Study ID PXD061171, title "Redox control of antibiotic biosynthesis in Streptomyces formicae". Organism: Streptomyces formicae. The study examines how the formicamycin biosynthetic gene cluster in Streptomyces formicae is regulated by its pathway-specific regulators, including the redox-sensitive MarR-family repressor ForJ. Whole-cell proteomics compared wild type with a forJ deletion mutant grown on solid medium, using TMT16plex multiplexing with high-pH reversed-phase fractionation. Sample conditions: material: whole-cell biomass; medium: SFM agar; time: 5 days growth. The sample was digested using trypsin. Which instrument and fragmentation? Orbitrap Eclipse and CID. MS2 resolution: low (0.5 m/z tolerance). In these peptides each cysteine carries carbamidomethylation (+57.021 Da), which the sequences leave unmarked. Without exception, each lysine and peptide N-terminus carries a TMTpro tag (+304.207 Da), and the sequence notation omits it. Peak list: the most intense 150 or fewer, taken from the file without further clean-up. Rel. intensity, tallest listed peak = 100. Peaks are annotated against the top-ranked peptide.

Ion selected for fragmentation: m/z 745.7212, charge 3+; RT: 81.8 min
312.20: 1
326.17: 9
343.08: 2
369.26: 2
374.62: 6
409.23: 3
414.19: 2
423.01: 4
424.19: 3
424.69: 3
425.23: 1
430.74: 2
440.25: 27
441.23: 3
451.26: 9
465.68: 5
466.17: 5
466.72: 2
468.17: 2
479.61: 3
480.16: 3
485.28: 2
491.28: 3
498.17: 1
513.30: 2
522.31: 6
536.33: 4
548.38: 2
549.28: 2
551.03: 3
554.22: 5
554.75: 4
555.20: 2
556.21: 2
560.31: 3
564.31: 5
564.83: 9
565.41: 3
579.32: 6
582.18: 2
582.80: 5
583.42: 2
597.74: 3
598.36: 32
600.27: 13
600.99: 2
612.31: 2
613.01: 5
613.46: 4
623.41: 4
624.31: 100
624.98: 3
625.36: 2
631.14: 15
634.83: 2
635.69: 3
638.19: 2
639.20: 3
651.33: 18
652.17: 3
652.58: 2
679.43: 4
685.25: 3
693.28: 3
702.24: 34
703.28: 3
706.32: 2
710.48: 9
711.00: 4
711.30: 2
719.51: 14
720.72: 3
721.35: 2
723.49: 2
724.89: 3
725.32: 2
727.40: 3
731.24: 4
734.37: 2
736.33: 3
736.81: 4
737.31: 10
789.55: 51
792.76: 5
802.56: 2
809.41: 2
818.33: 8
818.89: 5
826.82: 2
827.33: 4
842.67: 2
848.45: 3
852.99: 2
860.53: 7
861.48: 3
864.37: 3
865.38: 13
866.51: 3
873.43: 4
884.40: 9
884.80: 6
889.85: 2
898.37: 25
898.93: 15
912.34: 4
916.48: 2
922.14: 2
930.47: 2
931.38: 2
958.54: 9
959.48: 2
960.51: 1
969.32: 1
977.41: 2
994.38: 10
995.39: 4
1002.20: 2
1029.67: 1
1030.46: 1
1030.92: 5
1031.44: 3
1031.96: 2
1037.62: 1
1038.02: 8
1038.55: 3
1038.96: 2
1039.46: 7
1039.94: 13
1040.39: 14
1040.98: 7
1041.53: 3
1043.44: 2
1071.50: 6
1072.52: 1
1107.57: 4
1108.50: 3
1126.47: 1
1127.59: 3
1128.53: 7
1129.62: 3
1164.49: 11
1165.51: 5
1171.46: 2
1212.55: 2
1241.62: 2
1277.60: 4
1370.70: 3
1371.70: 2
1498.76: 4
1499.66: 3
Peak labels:
* 440.25 = y(4)
* 600.27 = y(5) +C
* 737.31 = y(6) +H
* 865.38 = y(7) +Q
* 994.38 = y(8) +E
* 1107.57 = y(9) +L
* 554.22 = y(9)++
* 1164.49 = y(10) +G
* 582.80 = y(10)++
* 1277.60 = y(11) +L
* 491.28 = b(1) +W
* 651.33 = b(2) +C
* 958.54 = b(5) +PPL
* 1071.50 = b(6) +L
* 1128.53 = b(7) +G
* 564.83 = b(7)++
* 1241.62 = b(8) +L
* 1370.70 = b(9) +E
* 1498.76 = b(10) +Q
* 818.33 = b(11)++ +H
* 898.37 = b(12)++ +C
* 326.17 = y(3)-NH3 or b(2)++
* 441.23 = y(4) isotope
* 652.17 = b(2) isotope
* 866.51 = y(7) isotope
* 959.48 = b(5) isotope
* 1072.52 = b(6) isotope
* 1108.50 = y(9) isotope
* 1129.62 = b(7) isotope
* 1165.51 = y(10) isotope
* 1371.70 = b(9) isotope
* 1499.66 = b(10) isotope
Top candidate: WCPPLLGLEQHCPPAR
Certainty: very strong
PTMs: only the fixed ones
Calculated mass: 2234.1413 Da
Precursor mass error: +0.2 ppm
Intensity explained: 27%
Backbone bonds with an ion: 10 of 15
Protein match: Nodulin / glutamate-ammonia ligase-like protein (KY5_1856c, A0A291Q611)
Position in protein: 54-69
Residues the ladder does not order: P3-L5, P13-R16